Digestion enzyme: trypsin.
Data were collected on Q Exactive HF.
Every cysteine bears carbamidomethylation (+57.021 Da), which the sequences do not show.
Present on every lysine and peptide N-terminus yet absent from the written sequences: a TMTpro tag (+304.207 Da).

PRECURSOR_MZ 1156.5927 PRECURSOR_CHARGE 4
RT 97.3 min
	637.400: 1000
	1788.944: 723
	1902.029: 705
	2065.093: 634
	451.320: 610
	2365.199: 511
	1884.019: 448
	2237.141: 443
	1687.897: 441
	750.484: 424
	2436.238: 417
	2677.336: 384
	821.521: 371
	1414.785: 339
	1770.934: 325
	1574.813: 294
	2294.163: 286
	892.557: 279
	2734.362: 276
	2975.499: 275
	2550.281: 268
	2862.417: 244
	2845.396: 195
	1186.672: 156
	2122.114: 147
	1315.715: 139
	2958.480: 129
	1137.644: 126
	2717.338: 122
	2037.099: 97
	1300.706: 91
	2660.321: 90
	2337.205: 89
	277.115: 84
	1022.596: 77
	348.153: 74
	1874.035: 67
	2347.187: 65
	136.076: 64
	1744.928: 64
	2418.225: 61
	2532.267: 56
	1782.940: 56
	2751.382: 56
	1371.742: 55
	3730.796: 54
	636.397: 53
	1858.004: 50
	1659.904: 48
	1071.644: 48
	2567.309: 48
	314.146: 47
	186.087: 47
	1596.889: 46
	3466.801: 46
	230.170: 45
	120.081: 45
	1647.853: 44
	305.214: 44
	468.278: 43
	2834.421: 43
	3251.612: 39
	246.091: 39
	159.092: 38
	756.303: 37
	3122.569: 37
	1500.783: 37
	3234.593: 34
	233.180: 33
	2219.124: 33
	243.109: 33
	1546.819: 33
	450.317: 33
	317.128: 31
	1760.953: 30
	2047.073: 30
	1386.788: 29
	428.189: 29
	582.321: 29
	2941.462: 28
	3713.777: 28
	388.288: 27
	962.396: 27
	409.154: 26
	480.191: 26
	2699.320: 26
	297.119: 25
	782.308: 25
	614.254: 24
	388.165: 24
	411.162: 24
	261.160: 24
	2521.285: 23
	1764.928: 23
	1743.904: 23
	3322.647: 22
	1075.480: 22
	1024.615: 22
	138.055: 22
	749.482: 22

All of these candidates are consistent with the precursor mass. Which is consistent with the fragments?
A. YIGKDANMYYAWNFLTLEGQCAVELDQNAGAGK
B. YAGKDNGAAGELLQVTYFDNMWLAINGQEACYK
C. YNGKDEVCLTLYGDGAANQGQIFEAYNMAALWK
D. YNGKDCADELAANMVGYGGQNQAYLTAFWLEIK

C, YNGKDEVCLTLYGDGAANQGQIFEAYNMAALWK. b and y ions matched: 4 for A, 2 for B, 28 for C and 5 for D.

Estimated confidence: very strong
Peak identities: imm(F) 120.081; imm(Y) 136.076; imm(W) 159.092; int AN 186.087; int NQ 243.109; int NM 246.091; int IF 261.160; intact tag 305.214; int ANQ 314.146; int NMA 317.128; int FEA 348.153; int NMAA 388.165; int YNM 409.154; int NQGQ 428.189; y1 451.320; b1 468.278; int AYNM 480.191; b2 582.321; y2 637.400; y3 750.484; y4 821.521; y5 892.557; b4 1071.644; y7 1137.644; b5 1186.672; y8 1300.706; b6 1315.715; y9 1371.742; a7 1386.788; b7 1414.785; y10 1500.783; a8 1546.819; b8 1574.813; y11 1647.853; a9 1659.904; b9 1687.897; y12-NH3 1743.904; y12 1760.953; b10-H2O 1770.934; b10 1788.944; a11 1874.035; b11-H2O 1884.019; b11 1902.029; a12 2037.099; b12-H2O 2047.073; b12 2065.093; b13 2122.114; b14-H2O 2219.124; b14 2237.141; b15 2294.163; a16 2337.205; b16-H2O 2347.187; b16 2365.199; b17-H2O 2418.225; b17 2436.238; b18-H2O 2532.267; b18 2550.281; b19-H2O 2660.321; b20-H2O 2717.338; b21-H2O 2845.396; b22-H2O 2958.480; b24-H2O 3234.593; b28-H2O 3713.777